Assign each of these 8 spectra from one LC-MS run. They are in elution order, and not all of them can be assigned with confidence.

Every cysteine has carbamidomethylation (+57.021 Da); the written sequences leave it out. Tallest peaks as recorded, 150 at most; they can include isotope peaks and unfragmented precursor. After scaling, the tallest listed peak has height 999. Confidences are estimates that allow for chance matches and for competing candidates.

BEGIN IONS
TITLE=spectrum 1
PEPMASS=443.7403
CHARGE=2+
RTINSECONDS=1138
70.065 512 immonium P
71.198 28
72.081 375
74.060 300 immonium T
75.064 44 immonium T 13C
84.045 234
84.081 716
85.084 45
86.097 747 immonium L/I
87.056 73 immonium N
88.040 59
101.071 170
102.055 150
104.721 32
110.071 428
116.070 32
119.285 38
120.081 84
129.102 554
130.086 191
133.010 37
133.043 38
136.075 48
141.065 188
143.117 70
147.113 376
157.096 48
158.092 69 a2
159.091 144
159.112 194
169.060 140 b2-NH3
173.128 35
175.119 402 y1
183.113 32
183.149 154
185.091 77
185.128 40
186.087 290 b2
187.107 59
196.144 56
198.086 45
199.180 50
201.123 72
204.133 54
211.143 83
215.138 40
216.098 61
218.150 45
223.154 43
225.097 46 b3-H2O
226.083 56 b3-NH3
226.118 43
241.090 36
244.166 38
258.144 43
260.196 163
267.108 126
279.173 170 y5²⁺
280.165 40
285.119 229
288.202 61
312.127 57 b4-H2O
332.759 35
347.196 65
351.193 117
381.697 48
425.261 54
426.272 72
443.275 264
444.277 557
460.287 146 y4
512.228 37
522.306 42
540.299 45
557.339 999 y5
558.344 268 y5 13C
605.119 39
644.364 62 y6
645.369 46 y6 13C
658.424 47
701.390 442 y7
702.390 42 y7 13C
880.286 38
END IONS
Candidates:
1) ANGSPIATR [85%]
2) another sequence or form [15%]
Modifications: none | Formula: C36H63N13O13 | Explained intensity: 40% | Backbone bonds with an ion: 5 of 8 | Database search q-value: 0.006 | Protein's organism: Mytilus edulis | Order not fixed by the main ion series: A1-N2, I6-T8

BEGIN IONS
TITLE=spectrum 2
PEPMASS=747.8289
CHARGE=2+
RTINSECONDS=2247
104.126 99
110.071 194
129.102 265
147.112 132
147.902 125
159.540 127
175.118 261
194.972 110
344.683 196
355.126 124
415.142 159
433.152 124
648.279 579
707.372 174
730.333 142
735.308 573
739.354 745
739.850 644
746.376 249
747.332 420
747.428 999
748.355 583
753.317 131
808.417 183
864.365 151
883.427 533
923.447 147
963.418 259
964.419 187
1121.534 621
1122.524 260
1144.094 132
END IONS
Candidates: unknown

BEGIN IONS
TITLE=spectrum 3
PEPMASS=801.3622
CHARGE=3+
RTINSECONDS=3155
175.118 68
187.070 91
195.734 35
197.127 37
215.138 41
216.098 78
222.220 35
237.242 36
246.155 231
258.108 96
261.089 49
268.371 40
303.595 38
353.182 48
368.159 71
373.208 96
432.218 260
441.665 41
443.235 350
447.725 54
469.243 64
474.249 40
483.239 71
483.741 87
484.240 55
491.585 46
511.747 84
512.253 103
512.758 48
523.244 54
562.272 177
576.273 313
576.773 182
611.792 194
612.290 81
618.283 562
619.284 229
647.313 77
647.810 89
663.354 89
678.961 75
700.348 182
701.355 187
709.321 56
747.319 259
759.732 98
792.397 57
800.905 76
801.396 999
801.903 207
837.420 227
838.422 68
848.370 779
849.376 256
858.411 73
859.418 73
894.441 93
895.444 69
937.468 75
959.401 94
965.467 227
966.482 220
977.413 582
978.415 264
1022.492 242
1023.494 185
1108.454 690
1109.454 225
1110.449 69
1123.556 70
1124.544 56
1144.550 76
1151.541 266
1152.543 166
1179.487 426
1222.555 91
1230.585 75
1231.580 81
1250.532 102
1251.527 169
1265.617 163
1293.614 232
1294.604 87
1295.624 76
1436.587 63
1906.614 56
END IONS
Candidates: none found

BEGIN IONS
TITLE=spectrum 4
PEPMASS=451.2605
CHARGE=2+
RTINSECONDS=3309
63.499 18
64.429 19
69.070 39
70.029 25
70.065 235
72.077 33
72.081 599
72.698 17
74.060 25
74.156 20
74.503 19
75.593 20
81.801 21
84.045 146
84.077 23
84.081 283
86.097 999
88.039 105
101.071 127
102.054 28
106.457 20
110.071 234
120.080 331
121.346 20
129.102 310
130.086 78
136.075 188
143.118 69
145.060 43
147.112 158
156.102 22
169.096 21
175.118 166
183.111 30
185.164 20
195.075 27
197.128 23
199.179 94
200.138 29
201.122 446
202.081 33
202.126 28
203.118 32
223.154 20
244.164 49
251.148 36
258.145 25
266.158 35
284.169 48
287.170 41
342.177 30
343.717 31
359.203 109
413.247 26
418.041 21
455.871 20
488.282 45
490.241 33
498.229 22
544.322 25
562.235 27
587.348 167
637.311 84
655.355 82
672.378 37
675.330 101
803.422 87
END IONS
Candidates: unassigned

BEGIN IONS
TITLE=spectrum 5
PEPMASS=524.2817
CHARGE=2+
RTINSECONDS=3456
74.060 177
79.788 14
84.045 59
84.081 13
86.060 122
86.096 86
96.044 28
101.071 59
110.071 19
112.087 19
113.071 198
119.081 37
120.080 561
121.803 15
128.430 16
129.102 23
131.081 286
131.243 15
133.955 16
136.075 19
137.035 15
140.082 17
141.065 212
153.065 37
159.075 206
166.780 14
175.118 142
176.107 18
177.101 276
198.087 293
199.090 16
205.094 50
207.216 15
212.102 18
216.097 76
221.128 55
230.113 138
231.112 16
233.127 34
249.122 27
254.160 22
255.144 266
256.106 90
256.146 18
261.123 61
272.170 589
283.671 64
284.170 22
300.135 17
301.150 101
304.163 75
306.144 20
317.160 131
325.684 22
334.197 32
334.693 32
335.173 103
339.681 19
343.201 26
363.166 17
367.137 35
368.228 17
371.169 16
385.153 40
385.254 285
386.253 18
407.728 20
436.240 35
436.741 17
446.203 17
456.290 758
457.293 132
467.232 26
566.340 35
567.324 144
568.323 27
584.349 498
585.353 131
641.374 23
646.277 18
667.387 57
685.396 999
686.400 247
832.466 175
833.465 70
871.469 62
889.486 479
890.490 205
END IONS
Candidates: no confident match

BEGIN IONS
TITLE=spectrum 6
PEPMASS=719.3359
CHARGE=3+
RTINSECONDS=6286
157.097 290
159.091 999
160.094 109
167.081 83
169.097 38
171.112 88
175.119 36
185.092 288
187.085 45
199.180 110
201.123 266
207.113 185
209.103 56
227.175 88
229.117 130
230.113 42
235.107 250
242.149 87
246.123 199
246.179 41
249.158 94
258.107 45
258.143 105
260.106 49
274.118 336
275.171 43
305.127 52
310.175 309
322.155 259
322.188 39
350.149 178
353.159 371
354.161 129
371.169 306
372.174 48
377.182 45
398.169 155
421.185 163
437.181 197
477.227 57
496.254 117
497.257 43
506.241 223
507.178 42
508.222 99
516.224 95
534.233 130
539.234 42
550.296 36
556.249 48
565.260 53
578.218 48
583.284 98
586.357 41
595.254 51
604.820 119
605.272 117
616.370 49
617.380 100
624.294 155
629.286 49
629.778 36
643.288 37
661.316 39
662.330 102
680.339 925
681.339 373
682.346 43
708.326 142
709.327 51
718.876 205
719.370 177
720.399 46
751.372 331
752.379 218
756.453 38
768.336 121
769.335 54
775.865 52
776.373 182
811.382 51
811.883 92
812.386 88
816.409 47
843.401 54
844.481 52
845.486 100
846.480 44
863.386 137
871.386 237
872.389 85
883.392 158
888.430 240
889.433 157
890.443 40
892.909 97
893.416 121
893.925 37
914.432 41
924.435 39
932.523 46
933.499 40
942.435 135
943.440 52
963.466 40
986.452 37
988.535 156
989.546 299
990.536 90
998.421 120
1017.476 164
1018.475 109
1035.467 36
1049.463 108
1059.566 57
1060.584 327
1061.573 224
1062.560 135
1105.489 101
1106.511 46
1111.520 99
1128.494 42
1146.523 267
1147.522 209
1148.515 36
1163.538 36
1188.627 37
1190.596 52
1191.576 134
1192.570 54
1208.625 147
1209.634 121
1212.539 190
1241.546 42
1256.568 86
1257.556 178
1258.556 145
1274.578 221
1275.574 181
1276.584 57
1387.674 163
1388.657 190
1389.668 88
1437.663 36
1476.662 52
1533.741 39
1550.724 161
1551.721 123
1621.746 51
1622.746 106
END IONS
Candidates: unknown

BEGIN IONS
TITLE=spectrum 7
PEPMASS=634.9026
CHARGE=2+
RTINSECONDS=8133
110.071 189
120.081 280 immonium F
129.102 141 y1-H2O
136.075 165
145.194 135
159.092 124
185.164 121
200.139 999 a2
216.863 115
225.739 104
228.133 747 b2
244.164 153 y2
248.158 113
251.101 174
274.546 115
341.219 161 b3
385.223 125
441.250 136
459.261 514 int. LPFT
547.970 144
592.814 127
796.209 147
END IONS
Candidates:
1) NILLPFTLIPK [45%]
2) another sequence or form [55%]

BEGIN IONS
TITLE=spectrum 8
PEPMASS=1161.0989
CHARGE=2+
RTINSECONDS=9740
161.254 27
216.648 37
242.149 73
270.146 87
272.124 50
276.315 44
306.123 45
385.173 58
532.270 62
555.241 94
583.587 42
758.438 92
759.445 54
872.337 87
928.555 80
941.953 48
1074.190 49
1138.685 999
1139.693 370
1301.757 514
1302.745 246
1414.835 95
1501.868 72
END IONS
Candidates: unknown

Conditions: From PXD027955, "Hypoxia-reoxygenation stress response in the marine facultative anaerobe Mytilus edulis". Organism(s): Mytilus edulis. Sample conditions: material: digestive gland mitochondria; extract: phosphoprotein enrichment; treatment: hypoxia-reoxygenation (10 min anoxia, 15 min reoxygenation). For digestion, trypsin was used. These spectra were measured on Q Exactive.